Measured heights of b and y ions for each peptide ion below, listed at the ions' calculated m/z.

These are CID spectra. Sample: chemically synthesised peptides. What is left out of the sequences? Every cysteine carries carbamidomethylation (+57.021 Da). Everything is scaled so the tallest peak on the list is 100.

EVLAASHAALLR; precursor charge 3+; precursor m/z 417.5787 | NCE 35
(175.119 2)[y(1)+] (201.147 3)[y(3)++] (229.118 2)[b(2)+] (236.666 1)[y(4)++] (272.184 1)[y(5)++] (288.203 3)[y(2)+]
(340.714 27)[y(6)++] (354.687 1)[b(7)++] (384.230 100)[y(7)++] (390.206 1)[b(8)++] (401.287 8)[y(3)+] (419.748 11)[y(8)++]
(455.267 97)[y(9)++] (472.324 14)[y(4)+] (482.267 1)[b(10)++] (484.277 1)[b(5)+] (511.809 38)[y(10)++] (538.809 1)[b(11)++]
(543.361 19)[y(5)+] (561.343 1)[y(11)++] (571.309 1)[b(6)+] (680.420 2)[y(6)+] (708.367 1)[b(7)+] (767.452 1)[y(7)+]

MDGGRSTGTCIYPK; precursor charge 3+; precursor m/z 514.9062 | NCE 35
(147.113 1)[y(1)+] (204.118 1)[y(3)++] (244.166 2)[y(2)+] (247.075 8)[b(2)+] (259.113 1)[b(5)++] (304.096 1)[b(3)+]
(340.675 1)[y(5)++] (353.153 1)[b(7)++] (361.118 1)[b(4)+] (381.664 1)[b(8)++] (391.199 1)[y(6)++] (407.229 2)[y(3)+]
(419.710 1)[y(7)++] (432.187 2)[b(9)++] (470.234 1)[y(8)++] (512.203 1)[b(10)++] (520.313 1)[y(4)+] (568.745 1)[b(11)++]
(591.800 1)[y(10)++] (604.251 1)[b(6)+] (620.311 2)[y(11)++] (648.822 45)[y(12)++] (680.344 3)[y(5)+] (698.803 2)[b(13)++]
(705.298 1)[b(7)+] (706.335 100)[y(13)++] (762.320 1)[b(8)+] (781.391 1)[y(6)+] (838.413 1)[y(7)+] (863.368 1)[b(9)+]
(939.460 1)[y(8)+] (1023.398 1)[b(10)+] (1026.492 1)[y(9)+] (1136.482 1)[b(11)+] (1299.546 1)[b(12)+]

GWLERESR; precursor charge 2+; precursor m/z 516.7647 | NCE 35
(175.119 6)[y(1)+] (244.108 21)[b(2)+] (262.151 78)[y(2)+] (274.151 22)[y(4)++] (338.672 1)[y(5)++] (357.192 3)[b(3)+]
(391.194 5)[y(3)+] (395.214 4)[y(6)++] (429.709 1)[b(7)++] (486.235 2)[b(4)+] (488.254 3)[y(7)++] (547.295 4)[y(4)+]
(642.336 9)[b(5)+] (676.337 2)[y(5)+] (771.378 100)[b(6)+] (789.421 2)[y(6)+] (858.410 9)[b(7)+]

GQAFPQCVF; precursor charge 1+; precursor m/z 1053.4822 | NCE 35
(404.193 1)[b(4)+] (425.185 4)[y(3)+] (501.246 1)[b(5)+] (553.244 1)[y(4)+] (629.304 4)[b(6)+] (650.297 100)[y(5)+]
(789.335 10)[b(7)+] (797.365 20)[y(6)+] (868.402 10)[y(7)+] (888.403 52)[b(8)+] (996.461 1)[y(8)+]

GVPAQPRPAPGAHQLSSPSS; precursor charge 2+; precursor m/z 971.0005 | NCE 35
(290.135 4)[y(3)+] (325.187 1)[b(4)+] (377.167 4)[y(4)+] (453.246 5)[b(5)+] (464.199 1)[y(5)+] (534.259 1)[y(11)++]
(550.298 3)[b(6)+] (550.304 3)[b(12)++] (569.778 1)[y(12)++] (577.283 7)[y(6)+] (618.304 1)[y(13)++] (696.355 10)[y(14)++]
(705.341 22)[y(7)+] (706.399 17)[b(7)+] (739.405 100)[b(15)++] (782.921 42)[b(16)++] (803.452 4)[b(8)+] (808.911 55)[y(16)++]
(842.400 16)[y(8)+] (844.429 2)[y(17)++] (874.489 54)[b(9)+] (874.963 54)[b(18)++] (913.437 4)[y(9)+] (918.479 37)[b(19)++]
(1028.564 2)[b(11)+] (1067.512 37)[y(11)+] (1099.601 19)[b(12)+] (1138.549 1)[y(12)+] (1235.601 16)[y(13)+] (1236.660 39)[b(13)+]
(1364.718 23)[b(14)+] (1391.703 2)[y(14)+] (1477.802 10)[b(15)+] (1488.755 42)[y(15)+] (1564.834 4)[b(16)+] (1616.814 3)[y(16)+]
(1651.866 5)[b(17)+] (1687.851 2)[y(17)+] (1748.919 1)[b(18)+] (1784.904 2)[y(18)+]

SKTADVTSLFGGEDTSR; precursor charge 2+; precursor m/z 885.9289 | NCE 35
(262.151 1)[y(2)+] (317.182 2)[b(3)+] (363.199 12)[y(3)+] (388.219 4)[b(4)+] (452.243 2)[b(9)++] (478.226 9)[y(4)+]
(491.235 2)[y(9)++] (503.246 15)[b(5)+] (554.288 3)[b(11)++] (585.275 3)[y(11)++] (602.314 17)[b(6)+] (607.268 6)[y(5)+]
(647.320 1)[b(13)++] (664.290 15)[y(6)+] (692.323 1)[y(13)++] (703.362 16)[b(7)+] (721.311 69)[y(7)+] (755.357 2)[b(15)++]
(778.365 2)[y(15)++] (790.394 9)[b(8)+] (842.413 5)[y(16)++] (868.380 100)[y(8)+] (903.478 14)[b(9)+] (981.464 30)[y(9)+]
(1050.547 33)[b(10)+] (1068.496 55)[y(10)+] (1107.568 9)[b(11)+] (1164.589 2)[b(12)+] (1169.543 91)[y(11)+] (1268.612 49)[y(12)+]
(1293.632 7)[b(13)+] (1383.639 19)[y(13)+] (1408.659 14)[b(14)+] (1454.676 17)[y(14)+] (1509.707 3)[b(15)+] (1555.724 27)[y(15)+]
(1596.739 4)[b(16)+]

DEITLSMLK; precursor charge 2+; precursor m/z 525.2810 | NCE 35
(147.113 1)[y(1)+] (245.077 64)[b(2)+] (260.197 4)[y(2)+] (346.704 1)[y(6)++] (358.161 31)[b(3)+] (391.237 9)[y(3)+]
(403.246 8)[y(7)++] (459.209 12)[b(4)+] (467.768 1)[y(8)++] (478.269 25)[y(4)+] (572.293 7)[b(5)+] (591.353 20)[y(5)+]
(659.325 4)[b(6)+] (692.401 100)[y(6)+] (790.365 2)[b(7)+] (805.485 93)[y(7)+] (903.449 10)[b(8)+]

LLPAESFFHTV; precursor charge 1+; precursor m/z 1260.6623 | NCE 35
(356.193 2)[y(3)+] (395.265 1)[b(4)+] (503.261 6)[y(4)+] (524.308 1)[b(5)+] (611.340 1)[b(6)+] (650.330 5)[y(5)+]
(737.362 15)[y(6)+] (758.408 5)[b(7)+] (866.404 6)[y(7)+] (905.477 17)[b(8)+] (937.441 2)[y(8)+] (1034.494 100)[y(9)+]
(1042.536 96)[b(9)+] (1143.583 95)[b(10)+] (1147.578 2)[y(10)+]

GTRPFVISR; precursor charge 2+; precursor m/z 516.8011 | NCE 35
(159.076 2)[b(2)+] (175.119 11)[y(1)+] (262.151 4)[y(2)+] (280.153 2)[b(5)++] (311.190 1)[y(5)++] (315.178 25)[b(3)+]
(329.687 2)[b(6)++] (359.716 7)[y(6)++] (375.235 6)[y(3)+] (386.229 1)[b(7)++] (412.230 1)[b(4)+] (429.745 5)[b(8)++]
(437.767 4)[y(7)++] (474.303 8)[y(4)+] (488.290 3)[y(8)++] (559.299 2)[b(5)+] (621.372 5)[y(5)+] (658.367 15)[b(6)+]
(718.425 100)[y(6)+] (771.451 21)[b(7)+] (858.483 17)[b(8)+] (874.526 1)[y(7)+]

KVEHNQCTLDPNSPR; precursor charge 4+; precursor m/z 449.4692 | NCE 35
(165.429 1)[b(4)+++] (175.119 1)[y(1)+] (179.110 1)[b(3)++] (180.106 1)[y(3)++] (203.443 1)[b(5)+++] (228.171 1)[b(2)+]
(246.129 1)[b(6)+++] (247.640 1)[b(4)++] (272.172 4)[y(2)+] (285.653 46)[y(5)++] (299.473 1)[b(7)+++] (304.661 1)[b(5)++]
(333.156 2)[b(8)+++] (343.167 5)[y(6)++] (357.213 1)[b(3)+] (359.204 10)[y(3)+] (368.690 1)[b(6)++] (370.850 5)[b(9)+++]
(399.709 1)[y(7)++] (409.193 21)[b(10)+++] (473.247 4)[y(4)+] (479.558 5)[b(12)+++] (480.221 3)[y(12)+++] (494.272 1)[b(4)+]
(499.230 8)[b(8)++] (508.568 5)[b(13)+++] (523.235 1)[y(13)+++] (530.248 1)[y(9)++] (540.919 1)[b(14)+++] (555.772 13)[b(9)++]
(556.258 13)[y(14)+++] (570.299 8)[y(5)+] (594.277 2)[y(10)++] (608.315 4)[b(5)+] (613.285 100)[b(10)++] (651.299 1)[y(11)++]
(661.812 4)[b(11)++] (685.326 3)[y(6)+] (718.833 2)[b(12)++] (719.828 1)[y(12)++] (736.374 1)[b(6)+] (762.349 1)[b(13)++]
(784.350 1)[y(13)++] (798.410 1)[y(7)+] (810.875 1)[b(14)++] (833.884 1)[y(14)++] (896.404 1)[b(7)+] (997.452 1)[b(8)+]

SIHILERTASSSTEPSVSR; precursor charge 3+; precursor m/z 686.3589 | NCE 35
(201.123 1)[b(2)+] (224.629 1)[y(4)++] (226.137 1)[b(4)++] (262.151 2)[y(2)+] (273.156 4)[y(5)++] (337.677 1)[y(6)++]
(338.182 16)[b(3)+] (347.200 1)[b(6)++] (361.219 2)[y(3)+] (388.201 1)[y(7)++] (425.251 4)[b(7)++] (431.717 1)[y(8)++]
(448.251 3)[y(4)+] (451.266 11)[b(4)+] (475.775 6)[b(8)++] (511.293 17)[b(9)++] (518.749 1)[y(10)++] (545.304 54)[y(5)+]
(554.809 16)[b(10)++] (564.350 6)[b(5)+] (598.325 9)[b(11)++] (641.841 14)[b(12)++] (674.347 100)[y(6)+] (692.365 1)[b(13)++]
(693.393 1)[b(6)+] (756.886 41)[b(14)++] (775.394 20)[y(7)+] (803.905 59)[y(15)++] (805.413 8)[b(15)++] (848.929 1)[b(16)++]
(849.494 1)[b(7)+] (860.447 64)[y(16)++] (862.427 10)[y(8)+] (898.463 2)[b(17)++] (928.977 23)[y(17)++] (941.979 1)[b(18)++]
(949.458 9)[y(9)+] (950.542 4)[b(8)+] (1021.579 4)[b(9)+] (1036.491 10)[y(10)+] (1107.528 2)[y(11)+] (1108.611 4)[b(10)+]
(1195.643 2)[b(11)+] (1208.575 1)[y(12)+] (1282.675 1)[b(12)+] (1383.723 1)[b(13)+] (1512.765 1)[b(14)+]

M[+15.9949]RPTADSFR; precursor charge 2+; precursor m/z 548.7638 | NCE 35
(175.119 4)[y(1)+] (287.144 3)[b(5)++] (304.144 5)[b(2)+] (322.187 1)[y(2)+] (388.174 1)[b(7)++] (397.196 4)[y(7)++]
(401.197 1)[b(3)+] (409.219 100)[y(3)+] (461.708 1)[b(8)++] (475.246 3)[y(8)++] (502.244 4)[b(4)+] (524.246 4)[y(4)+]
(573.281 2)[b(5)+] (595.283 1)[y(5)+] (688.308 71)[b(6)+] (696.331 1)[y(6)+] (775.340 5)[b(7)+] (793.384 41)[y(7)+]
(922.409 8)[b(8)+]